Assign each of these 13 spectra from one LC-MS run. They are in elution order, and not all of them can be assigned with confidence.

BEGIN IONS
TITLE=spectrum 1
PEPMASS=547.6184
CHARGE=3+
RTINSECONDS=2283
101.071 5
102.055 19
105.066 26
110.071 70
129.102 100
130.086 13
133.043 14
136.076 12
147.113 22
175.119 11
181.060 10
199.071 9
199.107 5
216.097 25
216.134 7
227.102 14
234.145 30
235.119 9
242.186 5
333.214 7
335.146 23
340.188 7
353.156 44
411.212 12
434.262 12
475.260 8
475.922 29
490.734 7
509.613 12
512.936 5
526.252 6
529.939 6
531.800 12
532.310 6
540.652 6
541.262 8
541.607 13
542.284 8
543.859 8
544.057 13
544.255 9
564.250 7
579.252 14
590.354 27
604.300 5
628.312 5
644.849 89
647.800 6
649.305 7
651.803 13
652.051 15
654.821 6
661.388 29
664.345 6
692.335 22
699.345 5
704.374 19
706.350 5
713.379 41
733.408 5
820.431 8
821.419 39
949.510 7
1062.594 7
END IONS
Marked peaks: y1 +K 147.113, y2 +S 234.145, y3 +V 333.214, y4 +T 434.262, y6 +GV 590.354, y7 +A 661.388, y8 +C[Carbamidomethyl] 821.419, y8(2+) 411.212, y9 +K 949.510, y9(2+) 475.260, y10 +L 1062.594, y10(2+) 531.800, y12(2+) +PE 644.849, y13(2+) +H 713.379, y13(3+) 475.922, b2 +SQ 216.097, b3 +H 353.156, b5 +PE 579.252, b6 +L 692.335, b7 +K 820.431, b8(2+) +C[Carbamidomethyl] 490.734, b9(2+) +A 526.252, b11(2+) +GV 604.300, b12(2+) +T 654.821, y1-H2O 129.102, y1-NH3 130.086, y2-H2O 216.134, y13-H2O(2+) 704.374, b2-NH3 199.071, b3-H2O 335.146, a6 664.345, internal PE-CO 199.107, internal PE 227.102, internal HP 235.119, internal LK 242.186, internal PEL 340.188, internal PELKC[Carbamidomethyl] 628.312, internal PELKC[Carbamidomethyl]A 699.345, imm. Q 101.071, imm. E 102.055, imm. H 110.071, imm. C(cam) 133.043
Likeliest peptide: SQHPELKC[Carbamidomethyl]AGVTVSK
Posterior probability: 99%

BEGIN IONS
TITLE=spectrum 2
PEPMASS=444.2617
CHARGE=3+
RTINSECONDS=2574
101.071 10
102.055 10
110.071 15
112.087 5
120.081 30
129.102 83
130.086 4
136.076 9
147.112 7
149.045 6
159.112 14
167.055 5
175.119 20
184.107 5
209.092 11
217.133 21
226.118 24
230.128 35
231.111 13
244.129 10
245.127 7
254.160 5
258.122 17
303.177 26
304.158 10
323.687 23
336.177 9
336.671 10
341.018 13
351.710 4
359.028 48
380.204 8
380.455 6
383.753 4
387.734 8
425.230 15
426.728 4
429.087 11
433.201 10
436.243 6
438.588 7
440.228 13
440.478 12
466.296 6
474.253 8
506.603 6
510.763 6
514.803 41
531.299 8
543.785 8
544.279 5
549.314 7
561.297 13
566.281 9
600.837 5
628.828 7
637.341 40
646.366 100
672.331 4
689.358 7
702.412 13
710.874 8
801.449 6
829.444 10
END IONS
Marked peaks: y1 +R 175.119, y2 +Q 303.177, y8(2+) 531.299, b6(2+) 383.753, b8(2+) +FN[Deamidated] 514.803, y9-NH3(2+) 600.837, prec-NH3(3+) 438.588, imm. Q 101.071, imm. R-NH3 112.087, imm. F 120.081
Likeliest peptide: IRVLQRFN[Deamidated]QR
Posterior probability: 35%

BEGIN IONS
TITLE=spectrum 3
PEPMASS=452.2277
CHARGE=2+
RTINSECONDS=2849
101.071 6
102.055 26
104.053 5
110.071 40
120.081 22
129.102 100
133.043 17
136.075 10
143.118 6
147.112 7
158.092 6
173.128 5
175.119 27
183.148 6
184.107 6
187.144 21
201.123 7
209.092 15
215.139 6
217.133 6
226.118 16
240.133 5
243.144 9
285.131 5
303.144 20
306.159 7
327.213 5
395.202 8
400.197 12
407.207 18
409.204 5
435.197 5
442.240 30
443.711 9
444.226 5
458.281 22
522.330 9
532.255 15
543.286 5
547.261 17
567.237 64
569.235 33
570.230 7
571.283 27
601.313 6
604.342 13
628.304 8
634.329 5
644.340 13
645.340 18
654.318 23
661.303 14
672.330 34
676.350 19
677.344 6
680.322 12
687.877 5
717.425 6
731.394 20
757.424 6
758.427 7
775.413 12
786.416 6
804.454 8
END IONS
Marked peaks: y2 +HF 303.144, y4 +PF 547.261, y5 +N 661.303, y6(2+) +K 395.202, b2 +NK 243.144, b5 +NPF 601.313, y2-H2O 285.131, b2-NH3 226.118, prec-NH3(2+) 443.711, imm. H 110.071, imm. F 120.081
Likeliest peptide: NKNPFHF
Posterior probability: 55%

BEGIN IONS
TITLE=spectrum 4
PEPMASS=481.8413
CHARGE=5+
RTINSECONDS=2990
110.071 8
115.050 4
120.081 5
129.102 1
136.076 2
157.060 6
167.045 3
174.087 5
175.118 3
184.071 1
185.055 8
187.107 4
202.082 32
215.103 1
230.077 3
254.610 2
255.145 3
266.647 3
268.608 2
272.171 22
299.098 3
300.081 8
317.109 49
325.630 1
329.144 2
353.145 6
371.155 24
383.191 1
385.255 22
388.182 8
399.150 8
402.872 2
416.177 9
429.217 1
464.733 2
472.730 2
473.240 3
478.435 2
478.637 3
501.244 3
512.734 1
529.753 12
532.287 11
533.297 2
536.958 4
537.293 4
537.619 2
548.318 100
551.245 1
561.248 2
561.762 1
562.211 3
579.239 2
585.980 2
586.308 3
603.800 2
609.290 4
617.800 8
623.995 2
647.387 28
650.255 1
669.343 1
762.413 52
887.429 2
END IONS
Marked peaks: y1 +R 175.118, y2 +P 272.171, y4 +PY 532.287, y4(2+) 266.647, y5 +H 669.343, y7(2+) +ST 429.217, y8(2+) +S 472.730, y9(2+) +G 501.244, y10(2+) +G 529.753, y15(3+) 536.958, y16(3+) +F 585.980, y17(3+) +N 623.995, b5(2+) 268.608, b6 +N 650.255, b6(2+) 325.630, b9(2+) +FAR 512.734, b11(2+) +PI 617.800, y2-NH3 255.145, b11-NH3(2+) 609.290, prec-NH3(5+) 478.435, internal GGS-H2O 184.071, internal GGS 202.082, imm. H 110.071, imm. F 120.081, imm. Y 136.076, prec-NH3(5+) isotope 478.637, y15(3+) isotope 537.293
Likeliest peptide: PDHGENFARPILGGSSTHPYPR
Posterior probability: 99%

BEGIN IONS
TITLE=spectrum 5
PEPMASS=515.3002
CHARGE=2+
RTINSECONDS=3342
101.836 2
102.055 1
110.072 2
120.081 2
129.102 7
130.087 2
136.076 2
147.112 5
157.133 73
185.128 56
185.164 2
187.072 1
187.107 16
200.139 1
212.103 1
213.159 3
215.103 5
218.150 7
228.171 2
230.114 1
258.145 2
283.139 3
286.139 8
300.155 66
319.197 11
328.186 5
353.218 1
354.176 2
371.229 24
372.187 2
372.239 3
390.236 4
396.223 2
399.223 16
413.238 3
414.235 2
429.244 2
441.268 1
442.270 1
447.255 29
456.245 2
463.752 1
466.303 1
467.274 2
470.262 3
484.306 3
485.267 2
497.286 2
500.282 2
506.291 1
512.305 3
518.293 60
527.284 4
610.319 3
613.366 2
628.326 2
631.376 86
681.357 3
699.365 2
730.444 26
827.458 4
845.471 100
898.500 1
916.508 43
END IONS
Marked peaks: y1 +K 147.112, y2 +A 218.150, y3 +T 319.197, y4 +A 390.236, y5 +G 447.255, y6 +A 518.293, y7 +L 631.376, y8 +V 730.444, y9 +D 845.471, y10 +A 916.508, b2 +LA 185.128, b3 +D 300.155, b4 +V 399.223, b5 +L 512.305, y1-H2O 129.102, y1-NH3 130.087, y2-H2O 200.139, y5-H2O 429.244, y6-H2O 500.282, y7-H2O 613.366, y9-H2O 827.458, y9-H2O(2+) 414.235, y10-H2O 898.500, a2 157.133, a4 371.229, prec-H2O(2+) 506.291, internal VL-CO 185.164, internal AD 187.072, internal DV-CO 187.107, internal GAT-H2O 212.103, internal VL 213.159, internal DV 215.103, internal GAT 230.114, internal ADV 286.139, internal DVL 328.186
Likeliest peptide: LADVLAGATAK
Posterior probability: 75%

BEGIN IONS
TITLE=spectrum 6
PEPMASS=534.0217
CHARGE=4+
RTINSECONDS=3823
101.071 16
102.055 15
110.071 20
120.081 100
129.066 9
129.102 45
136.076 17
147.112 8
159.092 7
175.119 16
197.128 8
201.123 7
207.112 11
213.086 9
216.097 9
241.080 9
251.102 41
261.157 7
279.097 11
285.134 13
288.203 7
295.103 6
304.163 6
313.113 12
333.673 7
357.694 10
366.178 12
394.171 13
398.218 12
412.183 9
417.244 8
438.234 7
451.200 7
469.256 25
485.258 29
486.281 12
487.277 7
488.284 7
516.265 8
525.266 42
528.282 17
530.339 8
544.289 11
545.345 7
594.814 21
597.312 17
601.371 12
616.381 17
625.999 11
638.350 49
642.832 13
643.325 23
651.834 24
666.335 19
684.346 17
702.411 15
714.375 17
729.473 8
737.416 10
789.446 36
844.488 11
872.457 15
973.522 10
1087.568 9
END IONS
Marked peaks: y1 +R 175.119, y2 +L 288.203, y4 +EK 545.345, y5 +A 616.381, y7 +DL 844.488, y8 +E 973.522, y9 +N 1087.568, y9(2+) 544.289, y10(2+) +T 594.814, y11(2+) +N 651.834, b2 +HF 285.134, b3 +L 398.218, b4 +A 469.256, b5 +Q 597.312, b6 +S 684.346, y11-H2O(2+) 642.832, y11-NH3(2+) 643.325, b6-H2O 666.335, b6-H2O(2+) 333.673, internal QS 216.097, imm. Q 101.071, imm. E 102.055, imm. H 110.071, imm. F 120.081
Likeliest peptide: HFLAQSFNTNEDLAEKLR
Posterior probability: 75%

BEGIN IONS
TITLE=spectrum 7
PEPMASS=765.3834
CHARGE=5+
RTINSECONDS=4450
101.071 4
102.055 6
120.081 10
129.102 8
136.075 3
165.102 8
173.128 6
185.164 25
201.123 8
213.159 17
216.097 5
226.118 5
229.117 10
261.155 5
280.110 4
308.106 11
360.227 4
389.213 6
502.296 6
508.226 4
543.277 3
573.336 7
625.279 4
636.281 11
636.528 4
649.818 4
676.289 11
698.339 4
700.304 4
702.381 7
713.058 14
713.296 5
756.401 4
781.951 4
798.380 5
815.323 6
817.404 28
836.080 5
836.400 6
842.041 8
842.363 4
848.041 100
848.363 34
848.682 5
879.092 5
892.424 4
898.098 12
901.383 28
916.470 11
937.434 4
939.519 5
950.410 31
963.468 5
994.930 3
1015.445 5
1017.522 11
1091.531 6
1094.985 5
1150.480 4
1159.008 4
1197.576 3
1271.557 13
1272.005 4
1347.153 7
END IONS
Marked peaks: y2 +NK 261.155, y3 +Q 389.213, y4 +I 502.296, y5 +A 573.336, y6 +E 702.381, y7 +D 817.404, y8 +V 916.470, y9 +T 1017.522, b2 +LD 229.117, b5 +SQV 543.277, b9 1015.445, b9(2+) 508.226, b19(2+) 1091.531, b21(3+) +PN 798.380, b22(3+) +L 836.080, b23(3+) +E 879.092, b24(3+) +G 898.098, y1-H2O 129.102, a2 201.123, imm. Q 101.071, imm. E 102.055, imm. Y 136.075
Likeliest peptide: LDSQVYGDHTSQITKEHLEPNLEGLTVDEAIQNK picked at isotope +1
Posterior probability: 85%
Lower-ranked matches: LDSQVYGDHTSQITKEHLEPN[Deamidated]LEGLTVDEAIQNK [5%]

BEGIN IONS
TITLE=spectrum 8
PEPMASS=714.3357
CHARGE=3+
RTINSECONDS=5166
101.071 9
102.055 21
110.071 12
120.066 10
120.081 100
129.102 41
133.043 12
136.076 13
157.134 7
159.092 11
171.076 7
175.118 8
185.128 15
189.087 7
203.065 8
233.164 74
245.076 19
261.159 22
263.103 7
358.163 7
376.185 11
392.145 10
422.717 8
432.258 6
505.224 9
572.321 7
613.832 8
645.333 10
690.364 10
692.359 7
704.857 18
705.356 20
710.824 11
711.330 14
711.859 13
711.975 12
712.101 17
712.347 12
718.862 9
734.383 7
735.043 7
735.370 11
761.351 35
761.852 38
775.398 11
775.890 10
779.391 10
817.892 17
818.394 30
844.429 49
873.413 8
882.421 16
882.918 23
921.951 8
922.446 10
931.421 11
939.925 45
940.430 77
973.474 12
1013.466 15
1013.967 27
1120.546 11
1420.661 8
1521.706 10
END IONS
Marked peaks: y3 +REK 432.258, y6 +PWE 844.429, y6(2+) 422.717, y7 +E 973.474, y8 +F 1120.546, y11 +GNE 1420.661, y11(2+) 710.824, y12 +T 1521.706, y12(2+) 761.351, y13(2+) +I 817.892, y14(2+) +E 882.421, y15(2+) +D 939.925, y16(2+) +F 1013.466, b2 +LF 261.159, b3 +D 376.185, b4 +E 505.224, y1-H2O 129.102, y15-NH3(2+) 931.421, b8-NH3 873.413, a2 233.164, internal DE 245.076, internal FD 263.103, internal DEI 358.163, internal FDE 392.145, imm. E 102.055, imm. F 120.081, imm. W 159.092, y11(2+) isotope 711.330, y12(2+) isotope 761.852, y13(2+) isotope 818.394, y14(2+) isotope 882.918, y15(2+) isotope 940.430, y16(2+) isotope 1013.967
Likeliest peptide: LFDEITGNEFEPWEREK picked at isotope +2
Posterior probability: 90%

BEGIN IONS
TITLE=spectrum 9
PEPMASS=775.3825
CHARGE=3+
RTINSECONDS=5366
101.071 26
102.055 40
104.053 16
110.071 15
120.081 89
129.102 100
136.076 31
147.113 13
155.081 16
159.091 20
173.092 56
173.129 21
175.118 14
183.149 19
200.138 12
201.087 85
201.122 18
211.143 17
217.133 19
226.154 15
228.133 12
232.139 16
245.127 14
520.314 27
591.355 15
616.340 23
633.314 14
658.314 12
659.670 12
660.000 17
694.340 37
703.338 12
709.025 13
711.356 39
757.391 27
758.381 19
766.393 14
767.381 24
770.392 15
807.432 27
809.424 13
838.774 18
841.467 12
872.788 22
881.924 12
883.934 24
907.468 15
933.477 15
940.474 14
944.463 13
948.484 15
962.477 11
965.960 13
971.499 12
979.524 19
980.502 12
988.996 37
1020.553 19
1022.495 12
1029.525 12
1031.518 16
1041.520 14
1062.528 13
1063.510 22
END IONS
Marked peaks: y1 +K 147.113, y4 +PLY 520.314, y5 +A 591.355, y10 1063.510, y16(2+) 883.934, y17(2+) +I 940.474, y18(2+) +P 988.996, y18(3+) 659.670, y19(2+) +F 1062.528, b2 +AE 201.087, b8 948.484, y1-H2O 129.102, y18-NH3(2+) 980.502, b9-H2O 1029.525, a2 173.092, imm. E 102.055, imm. F 120.081, imm. Y 136.076, y18(3+) isotope 660.000
Likeliest peptide: AEFPIFDKVDVN[Deamidated]GDNAAPLYK
Posterior probability: 85%

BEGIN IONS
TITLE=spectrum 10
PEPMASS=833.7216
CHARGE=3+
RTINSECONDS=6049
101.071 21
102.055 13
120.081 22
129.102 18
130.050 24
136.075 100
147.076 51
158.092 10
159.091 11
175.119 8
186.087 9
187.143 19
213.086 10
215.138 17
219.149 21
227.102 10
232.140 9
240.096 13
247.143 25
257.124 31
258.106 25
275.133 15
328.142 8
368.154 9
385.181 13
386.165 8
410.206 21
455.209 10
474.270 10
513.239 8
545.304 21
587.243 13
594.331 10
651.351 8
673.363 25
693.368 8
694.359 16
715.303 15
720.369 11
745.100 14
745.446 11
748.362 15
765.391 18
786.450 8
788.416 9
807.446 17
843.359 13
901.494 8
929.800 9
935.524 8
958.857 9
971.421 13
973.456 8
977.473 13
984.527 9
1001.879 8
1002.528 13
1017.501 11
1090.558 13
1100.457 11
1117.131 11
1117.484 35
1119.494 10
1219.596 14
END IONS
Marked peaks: y1 +Q 147.076, y2 +Q 275.133, y9 1117.484, b2 +VF 247.143, b3 +Y 410.206, b5 +LA 594.331, b6 +G 651.351, b7 +N 765.391, b9 +PD 977.473, b10 +I 1090.558, b11 +E 1219.596, y1-NH3 130.050, y2-H2O 257.124, y2-NH3 258.106, y3-H2O 385.181, y3-NH3 386.165, y4-H2O 513.239, y9-NH3 1100.457, b7-NH3 748.362, a2 219.149, internal PD 213.086, internal PE 227.102, internal PDIE 455.209, internal PETMQQ 715.303, imm. Q 101.071, imm. E 102.055, imm. F 120.081, imm. Y 136.075
Likeliest peptide: VFYLAGNPDIEYPETMQQQQQ
Posterior probability: 99%

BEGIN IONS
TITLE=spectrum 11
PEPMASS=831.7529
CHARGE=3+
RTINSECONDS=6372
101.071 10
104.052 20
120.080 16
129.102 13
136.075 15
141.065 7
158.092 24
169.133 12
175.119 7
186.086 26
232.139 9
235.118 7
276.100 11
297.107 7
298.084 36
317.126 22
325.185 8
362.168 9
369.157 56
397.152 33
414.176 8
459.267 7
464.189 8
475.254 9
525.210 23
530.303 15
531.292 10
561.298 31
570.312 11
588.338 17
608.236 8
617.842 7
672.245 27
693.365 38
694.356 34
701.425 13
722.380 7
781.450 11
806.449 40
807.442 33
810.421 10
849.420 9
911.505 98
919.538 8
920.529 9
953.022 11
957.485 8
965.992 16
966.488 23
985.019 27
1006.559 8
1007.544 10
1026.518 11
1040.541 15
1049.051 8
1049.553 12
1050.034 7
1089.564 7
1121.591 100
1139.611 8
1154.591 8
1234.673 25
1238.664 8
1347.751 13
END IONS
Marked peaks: y1 +R 175.119, y6 722.380, y10 1121.591, y10(2+) 561.298, y11 +L 1234.673, y11(2+) 617.842, y12 +L 1347.751, y14(2+) +TL 781.450, y16(2+) +PY 911.505, y17(2+) +M[Oxidation] 985.019, y18(2+) +Q 1049.051, b3 +C[Pyro-carbamidomethyl]GP 298.084, b4 +V 397.152, b5 +Q 525.210, b6 +M[Oxidation] 672.245, y1-NH3 158.092, y17-CH4SO(2+) 953.022, y18-NH3(2+) 1040.541, a4 369.157, prec-CH4SO(3+) 810.421, internal QM[Oxidation] 276.100, internal PVQ 325.185, internal PYT 362.168, internal PYTL 475.254, internal PYTLL 588.338, imm. Q 101.071, imm. M 104.052, imm. F 120.080, imm. Y 136.075, y18(2+) isotope 1049.553
Likeliest peptide: C[Pyro-carbamidomethyl]GPVQM[Oxidation]PYTLLLPSSKEGLTFR
Posterior probability: 40%

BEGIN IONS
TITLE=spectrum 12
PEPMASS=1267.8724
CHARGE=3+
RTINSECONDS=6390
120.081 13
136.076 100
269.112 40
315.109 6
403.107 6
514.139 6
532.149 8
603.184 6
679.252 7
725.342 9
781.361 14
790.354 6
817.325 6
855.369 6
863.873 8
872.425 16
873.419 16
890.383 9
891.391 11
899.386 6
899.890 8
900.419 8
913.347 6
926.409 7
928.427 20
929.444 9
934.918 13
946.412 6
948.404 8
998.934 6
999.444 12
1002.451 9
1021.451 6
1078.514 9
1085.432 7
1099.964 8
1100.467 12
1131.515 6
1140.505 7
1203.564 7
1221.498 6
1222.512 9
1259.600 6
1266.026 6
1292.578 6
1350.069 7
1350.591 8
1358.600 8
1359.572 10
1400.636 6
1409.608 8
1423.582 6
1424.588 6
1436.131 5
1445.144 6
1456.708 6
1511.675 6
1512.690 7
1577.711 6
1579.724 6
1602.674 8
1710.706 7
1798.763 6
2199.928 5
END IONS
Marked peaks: y2 +YS 269.112, y8 913.347, y10 +TA 1085.432, y15 1602.674, b7 781.361, b8 +F 928.427, b10 +PD 1140.505, b13 +QNE 1511.675, b16 +N[Deamidated]TA 1798.763, b16(2+) 899.890, b19(2+) +AGA 999.444, b21 +SD 2199.928, b21(2+) 1100.467, b23(2+) +PF 1222.512, b24(2+) +S 1266.026, b27(2+) +SVT 1409.608, b28(2+) +A 1445.144, b33(2+) 1710.706, b15-H2O(2+) 855.369, b16-NH3(2+) 891.391, b17-H2O(2+) 926.409, b26-H2O(2+) 1350.069, b26-NH3(2+) 1350.591, b27-H2O(2+) 1400.636, b28-H2O(2+) 1436.131, internal GDDD 403.107, imm. F 120.081, imm. Y 136.076, b13 isotope 1512.690
Likeliest peptide: GFGSEFRFPDQNEN[Deamidated]TAAGASDPFSSVTAEGDDDLYS
Posterior probability: 35%
Lower-ranked matches: GFGSEFRFPDQN[Deamidated]ENTAAGASDPFSSVTAEGDDDLYS [20%]; GFGSEFRFPDQ[Deamidated]NENTAAGASDPFSSVTAEGDDDLYS [5%]

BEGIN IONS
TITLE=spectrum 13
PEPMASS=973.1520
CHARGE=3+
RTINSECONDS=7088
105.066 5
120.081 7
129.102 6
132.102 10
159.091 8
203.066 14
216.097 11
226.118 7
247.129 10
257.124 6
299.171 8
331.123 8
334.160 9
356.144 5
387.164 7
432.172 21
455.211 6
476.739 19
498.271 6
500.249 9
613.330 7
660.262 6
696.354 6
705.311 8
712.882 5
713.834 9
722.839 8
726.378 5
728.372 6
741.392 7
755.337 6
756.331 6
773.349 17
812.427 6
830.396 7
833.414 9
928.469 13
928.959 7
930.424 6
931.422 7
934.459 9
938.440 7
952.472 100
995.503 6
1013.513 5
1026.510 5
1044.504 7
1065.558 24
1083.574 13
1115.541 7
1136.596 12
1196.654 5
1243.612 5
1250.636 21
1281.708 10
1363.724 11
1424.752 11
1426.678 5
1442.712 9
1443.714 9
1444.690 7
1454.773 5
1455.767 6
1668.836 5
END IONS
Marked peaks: y1 +L 132.102, y2 +D 247.129, y3 +S 334.160, y11 1250.636, y17(2+) 995.503, b3 +EAW 387.164, b4 +L 500.249, b5 +I 613.330, b6 +D 728.372, b8 +SI 928.469, b12 1442.712, imm. W 159.091, b12 isotope 1443.714
Likeliest peptide: EAWLIDSIEKQEPQPLESYDLVSDL
Posterior probability: 90%

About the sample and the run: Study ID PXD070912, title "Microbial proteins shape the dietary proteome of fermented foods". Metaproteomic survey of 17 fermented foods, each analysed in triplicate, to measure how much microbial protein contributes to the food proteome. This subset holds three tempeh runs. The sample: material: tempeh; extract: SDS lysate, S-Trap tryptic peptides. Protease: trypsin. Acquisition details: instrument Orbitrap Exploris 480, fragmentation HCD.